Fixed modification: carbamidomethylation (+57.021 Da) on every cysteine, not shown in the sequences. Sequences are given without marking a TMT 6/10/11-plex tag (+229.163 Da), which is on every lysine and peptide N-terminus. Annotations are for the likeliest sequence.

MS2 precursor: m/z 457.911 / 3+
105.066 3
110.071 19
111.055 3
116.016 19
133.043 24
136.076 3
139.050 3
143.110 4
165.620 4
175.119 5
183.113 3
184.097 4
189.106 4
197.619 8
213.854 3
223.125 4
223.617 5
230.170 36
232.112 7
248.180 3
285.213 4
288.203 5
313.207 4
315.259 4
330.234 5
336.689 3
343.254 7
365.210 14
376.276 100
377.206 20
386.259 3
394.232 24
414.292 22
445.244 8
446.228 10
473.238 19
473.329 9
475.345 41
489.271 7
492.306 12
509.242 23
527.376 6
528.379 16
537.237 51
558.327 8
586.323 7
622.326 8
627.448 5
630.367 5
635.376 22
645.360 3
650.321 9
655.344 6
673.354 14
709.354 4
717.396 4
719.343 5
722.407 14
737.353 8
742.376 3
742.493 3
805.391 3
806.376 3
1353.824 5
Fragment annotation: 133.043 is C(cam) immonium, 230.170 is tag ion, 376.276 is y1, 377.206 is b1, 473.238 is b2-CH4SO, 475.345 is y2, 509.242 is a2, 537.237 is b2, 586.323 is b3-CH4SO, 622.326 is a3, 635.376 is y3, 650.321 is b3, 673.354 is b4-CH4SO, 709.354 is a4, 719.343 is b4-H2O, 722.407 is y4, 737.353 is b4
Peptide call: M(+15.99)CLSCVK
Posterior probability: 99%
Other candidates: nothing close
Bond coverage: 6 of 6
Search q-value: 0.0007
Protein match: Interleukin-1 receptor antagonist protein (IL1RN, P18510)
Residues the ladder does not order: none

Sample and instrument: Source species: Homo sapiens. Experimental condition: material: esophageal biopsy; multiplexed: Barrett's esophagus, paired adjacent normal and non-Barrett's control biopsies. Proteins were cut into peptides with trypsin. Measurements were performed with Q Exactive HF-X as the instrument. The peak lists were processed by MaxQuant, which moves fragments of known charge to their 1+ m/z.